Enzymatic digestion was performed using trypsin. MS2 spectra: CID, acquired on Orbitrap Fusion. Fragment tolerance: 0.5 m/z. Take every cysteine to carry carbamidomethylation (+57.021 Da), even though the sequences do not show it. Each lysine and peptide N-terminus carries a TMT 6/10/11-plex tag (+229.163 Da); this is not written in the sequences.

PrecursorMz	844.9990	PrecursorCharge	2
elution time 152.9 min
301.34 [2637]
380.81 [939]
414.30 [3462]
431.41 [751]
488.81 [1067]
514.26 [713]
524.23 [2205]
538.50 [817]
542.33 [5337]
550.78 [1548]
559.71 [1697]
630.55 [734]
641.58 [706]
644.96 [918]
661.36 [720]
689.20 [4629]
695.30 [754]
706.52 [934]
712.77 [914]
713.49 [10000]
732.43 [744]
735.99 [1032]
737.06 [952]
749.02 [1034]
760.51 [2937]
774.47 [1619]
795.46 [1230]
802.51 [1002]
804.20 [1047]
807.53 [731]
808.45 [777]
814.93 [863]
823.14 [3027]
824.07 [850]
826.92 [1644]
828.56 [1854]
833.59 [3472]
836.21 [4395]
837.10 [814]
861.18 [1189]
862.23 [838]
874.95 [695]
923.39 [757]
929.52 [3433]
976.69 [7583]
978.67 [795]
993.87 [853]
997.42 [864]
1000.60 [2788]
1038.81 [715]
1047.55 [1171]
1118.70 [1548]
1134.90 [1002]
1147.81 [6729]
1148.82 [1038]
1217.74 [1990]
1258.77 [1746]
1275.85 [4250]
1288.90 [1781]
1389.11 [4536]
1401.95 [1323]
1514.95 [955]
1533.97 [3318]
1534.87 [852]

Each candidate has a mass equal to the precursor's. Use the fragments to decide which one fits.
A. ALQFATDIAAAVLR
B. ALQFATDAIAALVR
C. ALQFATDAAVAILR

ALQFATDAAVAILR, labeled C. b and y ions matched to peaks: 17 for A, 17 for B and 21 for C.

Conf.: firm
Marked peaks: 301.34 -> b1, 414.30 -> b2, 514.26 -> a3, 524.23 -> b3-H2O, 542.33 -> b3, 661.36 -> a4, 689.20 -> b4, 713.49 -> y7, 732.43 -> a5, 760.51 -> b5, 828.56 -> y8, 833.59 -> a6, 836.21 -> prec-H2O^2+, 929.52 -> y9, 976.69 -> b7, 1000.60 -> y10, 1047.55 -> b8, 1118.70 -> b9, 1147.81 -> y11, 1148.82 -> y11 iso1, 1217.74 -> b10, 1258.77 -> y12-NH3, 1275.85 -> y12, 1288.90 -> b11, 1389.11 -> y13, 1401.95 -> b12, 1514.95 -> b13